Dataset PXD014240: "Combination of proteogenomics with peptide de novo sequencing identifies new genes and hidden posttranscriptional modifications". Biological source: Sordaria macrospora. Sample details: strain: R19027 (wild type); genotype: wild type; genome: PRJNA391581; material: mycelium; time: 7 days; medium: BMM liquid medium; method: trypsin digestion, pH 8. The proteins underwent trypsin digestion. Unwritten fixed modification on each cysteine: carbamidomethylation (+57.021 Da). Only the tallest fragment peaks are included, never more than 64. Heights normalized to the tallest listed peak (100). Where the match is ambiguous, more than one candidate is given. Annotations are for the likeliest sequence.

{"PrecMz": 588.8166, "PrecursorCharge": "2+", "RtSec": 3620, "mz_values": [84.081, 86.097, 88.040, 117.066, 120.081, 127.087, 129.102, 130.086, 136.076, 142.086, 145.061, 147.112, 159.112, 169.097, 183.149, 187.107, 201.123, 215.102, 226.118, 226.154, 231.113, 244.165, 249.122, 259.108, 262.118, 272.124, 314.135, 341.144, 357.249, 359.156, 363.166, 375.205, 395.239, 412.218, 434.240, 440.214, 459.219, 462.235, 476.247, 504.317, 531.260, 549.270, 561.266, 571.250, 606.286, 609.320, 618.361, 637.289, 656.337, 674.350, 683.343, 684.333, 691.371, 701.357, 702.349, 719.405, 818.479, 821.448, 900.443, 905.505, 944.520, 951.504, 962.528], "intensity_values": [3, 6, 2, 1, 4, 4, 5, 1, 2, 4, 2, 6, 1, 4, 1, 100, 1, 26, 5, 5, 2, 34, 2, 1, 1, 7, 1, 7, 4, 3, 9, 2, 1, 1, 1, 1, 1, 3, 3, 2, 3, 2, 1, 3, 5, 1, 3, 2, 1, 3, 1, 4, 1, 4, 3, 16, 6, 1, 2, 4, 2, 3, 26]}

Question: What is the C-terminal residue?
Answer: Lysine, K.

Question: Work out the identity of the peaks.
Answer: immonium K-NH3 = 84.081 | immonium L/I = 86.097 | a1 = 88.040 | internal-GS-CO = 117.066 | immonium F = 120.081 | y1-H2O = 129.102 | y1-NH3 = 130.086 | internal-GS = 145.061 | y1 = 147.112 | a2 = 187.107 | internal-VT = 201.123 | b2 = 215.102 | y2-H2O = 226.154 | y2 = 244.165 | internal-NF = 262.118 | b3 = 272.124 | b4-H2O = 341.144 | y3 = 357.249 | b4 = 359.156 | internal-TNF = 363.166 | internal-NFI = 375.205 | b5-H2O = 440.214 | internal-VTNF = 462.235 | internal-TNFI = 476.247 | y4 = 504.317 | y5 = 618.361 | y6 = 719.405 | y7 = 818.479 | y8 = 905.505 | y9-H2O = 944.520 | y9 = 962.528

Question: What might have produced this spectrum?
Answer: DVGSVTNFIPK, probability 99%

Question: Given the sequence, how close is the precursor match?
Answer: A theoretical m/z of 588.8166 puts the error at 0.0 ppm.

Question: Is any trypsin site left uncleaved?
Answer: None were missed.